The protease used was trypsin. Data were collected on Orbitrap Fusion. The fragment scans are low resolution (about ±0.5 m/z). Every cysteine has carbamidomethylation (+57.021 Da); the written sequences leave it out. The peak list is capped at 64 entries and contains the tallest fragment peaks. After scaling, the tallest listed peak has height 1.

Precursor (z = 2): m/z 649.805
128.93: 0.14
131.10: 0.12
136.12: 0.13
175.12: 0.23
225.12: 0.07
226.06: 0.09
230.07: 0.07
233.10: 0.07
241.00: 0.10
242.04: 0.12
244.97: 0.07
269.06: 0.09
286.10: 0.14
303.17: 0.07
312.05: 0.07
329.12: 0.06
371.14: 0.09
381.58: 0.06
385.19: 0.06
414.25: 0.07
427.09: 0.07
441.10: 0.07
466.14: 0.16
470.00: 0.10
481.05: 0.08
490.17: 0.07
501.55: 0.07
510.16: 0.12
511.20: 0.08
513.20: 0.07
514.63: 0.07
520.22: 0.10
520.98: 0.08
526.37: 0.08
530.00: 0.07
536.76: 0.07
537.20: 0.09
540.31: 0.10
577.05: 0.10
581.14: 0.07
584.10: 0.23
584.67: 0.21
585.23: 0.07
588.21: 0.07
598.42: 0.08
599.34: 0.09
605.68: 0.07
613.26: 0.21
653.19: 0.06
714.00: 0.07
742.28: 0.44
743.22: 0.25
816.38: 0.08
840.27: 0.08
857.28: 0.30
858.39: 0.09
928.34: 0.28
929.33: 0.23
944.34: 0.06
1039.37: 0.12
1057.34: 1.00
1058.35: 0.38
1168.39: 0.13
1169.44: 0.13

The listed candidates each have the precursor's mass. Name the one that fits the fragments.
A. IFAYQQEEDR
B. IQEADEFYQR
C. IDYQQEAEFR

B

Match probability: 0.99
Peak labels: 136.12 imm. Y, 175.12 y1, 225.12 b2-NH3, 242.04 b2, 286.10 y2-NH3, 303.17 y2, 371.14 b3, 414.25 a4, 466.14 y3, 520.22 y8-H2O²⁺, 613.26 y4, 742.28 y5, 743.22 y5 M+1, 816.38 b7-NH3, 840.27 y6-NH3, 857.28 y6, 858.39 y6 M+1, 928.34 y7, 1039.37 y8-H2O, 1057.34 y8, 1058.35 y8 M+1, 1168.39 y9-NH3